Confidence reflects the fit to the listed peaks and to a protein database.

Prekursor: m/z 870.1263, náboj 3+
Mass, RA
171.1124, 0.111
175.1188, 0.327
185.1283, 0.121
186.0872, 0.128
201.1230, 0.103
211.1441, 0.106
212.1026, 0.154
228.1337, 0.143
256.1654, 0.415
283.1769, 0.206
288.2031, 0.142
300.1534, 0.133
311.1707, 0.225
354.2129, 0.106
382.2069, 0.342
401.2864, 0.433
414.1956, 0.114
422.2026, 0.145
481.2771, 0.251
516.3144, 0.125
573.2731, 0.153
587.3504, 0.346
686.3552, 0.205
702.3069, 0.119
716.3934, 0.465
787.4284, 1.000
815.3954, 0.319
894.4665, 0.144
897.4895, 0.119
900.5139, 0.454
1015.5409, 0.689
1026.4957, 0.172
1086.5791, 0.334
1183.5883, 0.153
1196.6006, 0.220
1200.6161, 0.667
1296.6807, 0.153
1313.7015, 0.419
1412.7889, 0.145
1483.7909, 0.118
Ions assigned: 171.1124 -> internal GL | 175.1188 -> y1 | 185.1283 -> internal AI | 186.0872 -> internal NA | 212.1026 -> internal PGG | 228.1337 -> internal LN | 256.1654 -> b3 | 288.2031 -> y2 | 300.1534 -> internal EGL | 311.1707 -> internal PGGV | 382.2069 -> internal PGGVA | 401.2864 -> y3 | 414.1956 -> internal LNAD | 481.2771 -> internal PGGVAV | 516.3144 -> y4 | 573.2731 -> b6 | 587.3504 -> y5 | 686.3552 -> b7 | 716.3934 -> y6 | 787.4284 -> y7 | 815.3954 -> b8 | 897.4895 -> y18^2 | 900.5139 -> y8 | 1015.5409 -> y9 | 1026.4957 -> b11 | 1086.5791 -> y10 | 1183.5883 -> y11-17 | 1196.6006 -> b13 | 1200.6161 -> y11 | 1296.6807 -> y12-17 | 1313.7015 -> y12
Proposed peptide: AAIMEGLEPGGVAVLNADIAEADILR
Reliability: near certain
Modified residues: none
Molecular formula: C113H190N30O38S
Calculated monoisotopic mass: 2607.3578 Da
Error: -0.3 ppm
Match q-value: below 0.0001
From protein: UDP-N-acetylmuramoyl-tripeptide--D-alanyl-D-alanine ligase (murF, Q5LU75)
Observed mass: 2607.357 Da
Residues whose order the peaks leave open: A1-I3, M4-G6, P9-G11, V12-A13

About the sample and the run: Species in the dataset: Alteromonas macleodii and Ruegeria pomeroyi DSS-3. The sample: strain: DSS-3; material: cells; medium: acetate. Digestion enzyme: trypsin. The instrument in this experiment was Orbitrap Fusion.